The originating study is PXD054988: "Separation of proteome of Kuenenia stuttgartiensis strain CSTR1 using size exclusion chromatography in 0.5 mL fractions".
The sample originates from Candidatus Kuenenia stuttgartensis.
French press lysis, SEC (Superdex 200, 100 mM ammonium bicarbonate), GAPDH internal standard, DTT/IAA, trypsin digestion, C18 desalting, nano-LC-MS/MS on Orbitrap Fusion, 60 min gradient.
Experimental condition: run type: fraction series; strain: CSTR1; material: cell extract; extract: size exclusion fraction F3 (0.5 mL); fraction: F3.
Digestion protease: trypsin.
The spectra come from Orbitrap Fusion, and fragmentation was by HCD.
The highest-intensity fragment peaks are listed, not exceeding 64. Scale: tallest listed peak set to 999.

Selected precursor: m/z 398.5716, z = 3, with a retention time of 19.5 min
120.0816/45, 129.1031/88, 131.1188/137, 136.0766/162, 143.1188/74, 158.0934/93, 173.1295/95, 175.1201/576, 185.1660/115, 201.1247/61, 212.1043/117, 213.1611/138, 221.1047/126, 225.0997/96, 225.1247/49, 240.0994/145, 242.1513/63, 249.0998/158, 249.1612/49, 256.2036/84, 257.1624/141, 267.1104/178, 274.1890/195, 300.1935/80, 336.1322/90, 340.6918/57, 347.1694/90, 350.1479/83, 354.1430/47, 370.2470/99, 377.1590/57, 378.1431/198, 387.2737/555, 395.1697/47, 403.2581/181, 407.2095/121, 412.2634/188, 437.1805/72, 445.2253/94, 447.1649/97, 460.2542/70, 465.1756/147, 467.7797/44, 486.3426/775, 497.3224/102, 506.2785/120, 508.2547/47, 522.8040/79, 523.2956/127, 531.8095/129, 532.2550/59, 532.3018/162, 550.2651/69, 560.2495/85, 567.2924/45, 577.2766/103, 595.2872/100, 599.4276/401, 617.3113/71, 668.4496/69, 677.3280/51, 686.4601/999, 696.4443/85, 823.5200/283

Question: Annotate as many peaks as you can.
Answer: y(1) +R 175.1201; y(2) +V 274.1890; y(3) +L 387.2737; y(4) +V 486.3426; y(5) +I 599.4276; y(6) +S 686.4601; y(7) +H 823.5200; y(7)^2 412.2634; b(2) +LQ 242.1513; b(4) +EH 508.2547; b(5) +S 595.2872; y(1)-NH3 158.0934; y(2)-NH3 257.1624; y(3)-NH3 370.2470; y(6)-H2O 668.4496; y(7)-H2O^2 403.2581; y(8)-H2O^2 467.7797; y(9)-H2O^2 531.8095; y(9)-NH3^2 532.3018; b(2)-NH3 225.1247; b(5)-H2O 577.2766; a(5) 567.2924; internal SI-CO 173.1295; internal IV-CO 185.1660; internal SI 201.1247; internal IV 213.1611; internal HS 225.0997; internal EH-H2O 249.0998; internal EH 267.1104; internal SIV 300.1935; internal EHS-H2O 336.1322; internal EHS 354.1430; internal QEH-H2O 377.1590; internal QEH 395.1697

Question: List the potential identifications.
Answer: {"LQEHSIVLVR": "99%"}

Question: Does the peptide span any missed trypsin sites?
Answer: None were missed.